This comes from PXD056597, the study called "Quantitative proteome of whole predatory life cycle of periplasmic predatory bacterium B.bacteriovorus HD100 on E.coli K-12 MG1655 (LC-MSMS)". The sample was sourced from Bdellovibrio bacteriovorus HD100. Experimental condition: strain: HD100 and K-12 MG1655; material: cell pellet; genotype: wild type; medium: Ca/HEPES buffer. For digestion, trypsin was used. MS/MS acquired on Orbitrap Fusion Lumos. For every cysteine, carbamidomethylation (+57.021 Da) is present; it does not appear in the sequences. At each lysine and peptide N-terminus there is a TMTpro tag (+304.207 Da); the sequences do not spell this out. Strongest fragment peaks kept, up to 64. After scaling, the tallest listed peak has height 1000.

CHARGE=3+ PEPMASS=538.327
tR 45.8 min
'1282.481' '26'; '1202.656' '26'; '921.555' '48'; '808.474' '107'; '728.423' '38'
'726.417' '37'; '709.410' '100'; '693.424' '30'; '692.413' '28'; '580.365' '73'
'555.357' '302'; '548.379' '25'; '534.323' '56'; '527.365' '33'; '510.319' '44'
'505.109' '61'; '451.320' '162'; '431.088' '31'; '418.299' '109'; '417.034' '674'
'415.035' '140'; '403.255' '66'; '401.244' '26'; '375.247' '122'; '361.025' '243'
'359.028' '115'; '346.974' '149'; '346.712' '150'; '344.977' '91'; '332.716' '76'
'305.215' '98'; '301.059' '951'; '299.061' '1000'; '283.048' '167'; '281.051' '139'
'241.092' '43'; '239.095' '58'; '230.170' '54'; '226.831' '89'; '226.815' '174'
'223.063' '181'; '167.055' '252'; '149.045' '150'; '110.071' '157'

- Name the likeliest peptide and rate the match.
  1) LHHLVEEK - near certain, 99%

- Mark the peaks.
  110.071 immonium H
305.215 intact tag
346.712 b3^2
403.255 b4^2
418.299 b1
451.320 y1
527.365 a2
555.357 b2
580.365 y2
692.413 b3
709.410 y3
808.474 y4
921.555 y5

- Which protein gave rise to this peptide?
  DNA-directed RNA polymerase subunit beta (rpoB, Q6MJ09), residues 1272 to 1279.